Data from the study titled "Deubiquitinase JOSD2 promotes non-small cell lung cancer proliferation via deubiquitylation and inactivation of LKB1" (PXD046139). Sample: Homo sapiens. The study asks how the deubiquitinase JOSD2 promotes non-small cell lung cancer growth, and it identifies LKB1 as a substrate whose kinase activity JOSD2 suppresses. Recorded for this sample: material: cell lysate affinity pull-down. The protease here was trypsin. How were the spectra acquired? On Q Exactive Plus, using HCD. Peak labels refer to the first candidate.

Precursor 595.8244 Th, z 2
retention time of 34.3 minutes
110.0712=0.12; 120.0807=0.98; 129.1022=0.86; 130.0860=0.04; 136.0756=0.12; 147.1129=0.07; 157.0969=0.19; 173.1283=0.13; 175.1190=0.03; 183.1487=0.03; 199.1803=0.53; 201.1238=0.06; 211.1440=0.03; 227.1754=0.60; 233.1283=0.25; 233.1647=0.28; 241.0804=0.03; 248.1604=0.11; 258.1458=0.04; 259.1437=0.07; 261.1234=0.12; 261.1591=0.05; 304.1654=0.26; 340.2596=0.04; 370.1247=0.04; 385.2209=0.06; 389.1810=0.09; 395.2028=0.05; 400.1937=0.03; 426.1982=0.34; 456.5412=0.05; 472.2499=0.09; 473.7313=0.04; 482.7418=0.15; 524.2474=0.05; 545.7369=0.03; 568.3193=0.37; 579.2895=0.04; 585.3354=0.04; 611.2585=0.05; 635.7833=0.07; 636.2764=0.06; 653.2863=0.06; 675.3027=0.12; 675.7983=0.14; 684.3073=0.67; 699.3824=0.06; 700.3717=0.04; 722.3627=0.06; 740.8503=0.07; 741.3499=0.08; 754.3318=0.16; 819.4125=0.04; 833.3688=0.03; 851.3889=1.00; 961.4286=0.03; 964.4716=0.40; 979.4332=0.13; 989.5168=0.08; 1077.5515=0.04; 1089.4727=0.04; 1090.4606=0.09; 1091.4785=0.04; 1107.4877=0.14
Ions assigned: 136.0756 [imm. Y], 175.1190 [y1], 199.1803 [a2], 227.1754 [b2], 340.2596 [b3], 395.2028 [y3], 426.1982 [y7²⁺], 473.7313 [y8-H2O²⁺], 482.7418 [y8²⁺], 524.2474 [y4], 653.2863 [y5], 754.3318 [y6], 833.3688 [y7-H2O], 851.3889 [y7], 964.4716 [y8], 1077.5515 [y9]
Sequences that fit: {"IILPTEEGYR": "99%"}
Formula: C54H87N13O17
Monoisotopic mass: 1189.6343 Da
Precursor error: -0.0 ppm
Explained intensity: 36%
Bond coverage: 8 of 9
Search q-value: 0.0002
Observed mass: 1189.634 Da
Stretches of unproven order: G8-Y9